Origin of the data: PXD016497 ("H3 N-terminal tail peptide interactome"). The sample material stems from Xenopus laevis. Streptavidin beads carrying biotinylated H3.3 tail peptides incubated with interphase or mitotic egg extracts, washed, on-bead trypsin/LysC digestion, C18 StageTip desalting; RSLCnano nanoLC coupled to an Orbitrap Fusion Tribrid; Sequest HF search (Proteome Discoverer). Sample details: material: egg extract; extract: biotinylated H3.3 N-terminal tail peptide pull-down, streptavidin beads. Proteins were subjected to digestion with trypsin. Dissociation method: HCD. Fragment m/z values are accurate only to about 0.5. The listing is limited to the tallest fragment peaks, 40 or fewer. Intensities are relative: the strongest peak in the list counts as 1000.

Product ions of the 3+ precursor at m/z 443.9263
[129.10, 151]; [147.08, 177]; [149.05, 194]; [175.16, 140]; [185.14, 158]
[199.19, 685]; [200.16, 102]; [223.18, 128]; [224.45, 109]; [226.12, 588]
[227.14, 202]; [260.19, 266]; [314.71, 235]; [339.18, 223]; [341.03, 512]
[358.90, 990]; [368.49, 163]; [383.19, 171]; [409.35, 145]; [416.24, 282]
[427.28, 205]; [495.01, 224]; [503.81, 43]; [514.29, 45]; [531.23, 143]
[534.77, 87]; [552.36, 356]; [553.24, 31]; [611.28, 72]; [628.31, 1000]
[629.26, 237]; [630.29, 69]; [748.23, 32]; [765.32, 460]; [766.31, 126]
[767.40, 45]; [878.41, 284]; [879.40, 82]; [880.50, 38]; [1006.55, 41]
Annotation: 175.16 is y1, 416.24 is y3, 531.23 is y4, 628.31 is y5, 314.71 is y5 2+, 765.32 is y6, 383.19 is y6 2+, 878.41 is y7, 1006.55 is y8, 503.81 is y8 2+, 552.36 is y9 2+, 368.49 is y9 3+, 514.29 is y4-NH3, 611.28 is y5-NH3, 199.19 is a2, 629.26 is y5 13C, 766.31 is y6 13C, 879.40 is y7 13C
Top hit: LLPQIHPDQLR - very strong
Molecular formula: C60H100N18O16 | Intensity explained: 49% | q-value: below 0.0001 | Neutral mass: 1328.757 Da